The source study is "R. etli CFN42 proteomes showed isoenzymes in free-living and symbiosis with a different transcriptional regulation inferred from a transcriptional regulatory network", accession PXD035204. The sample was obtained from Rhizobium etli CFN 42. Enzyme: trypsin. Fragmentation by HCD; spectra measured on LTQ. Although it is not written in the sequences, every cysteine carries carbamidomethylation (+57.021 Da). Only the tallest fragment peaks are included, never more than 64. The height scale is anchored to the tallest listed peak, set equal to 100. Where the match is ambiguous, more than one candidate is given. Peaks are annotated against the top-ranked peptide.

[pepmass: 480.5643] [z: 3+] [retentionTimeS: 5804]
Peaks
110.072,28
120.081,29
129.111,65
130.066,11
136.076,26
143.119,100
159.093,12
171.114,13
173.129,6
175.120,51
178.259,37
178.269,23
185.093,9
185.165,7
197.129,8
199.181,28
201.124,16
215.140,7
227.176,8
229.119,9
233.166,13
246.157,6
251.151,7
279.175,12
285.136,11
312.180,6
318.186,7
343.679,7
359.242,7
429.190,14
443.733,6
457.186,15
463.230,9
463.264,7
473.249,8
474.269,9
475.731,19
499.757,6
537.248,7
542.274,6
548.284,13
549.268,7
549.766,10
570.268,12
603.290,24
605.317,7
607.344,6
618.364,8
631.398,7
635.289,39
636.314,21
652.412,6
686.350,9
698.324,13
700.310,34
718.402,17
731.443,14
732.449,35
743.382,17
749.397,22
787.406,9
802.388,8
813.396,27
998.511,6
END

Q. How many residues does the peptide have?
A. Residue count: 12.

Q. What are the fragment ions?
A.
y1	175.120
y4	537.248
y5	700.310
y6	813.396
y7^2	475.731
y8^2	549.268
y10^2	635.289
b2	171.114
y4-CH4SO	473.249
y5-CH4SO	636.314
y6-CH4SO	749.397
y7-CH4SO^2	443.733
y10-CH4SO^2	603.290
a2	143.119
int(GDFH)	457.186
imm. H	110.072
imm. F	120.081
imm. Y	136.076

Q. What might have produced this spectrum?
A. GIGDFHLYTM[Oxidation]NR
Match confidence: 99%
Alternatives: none in contention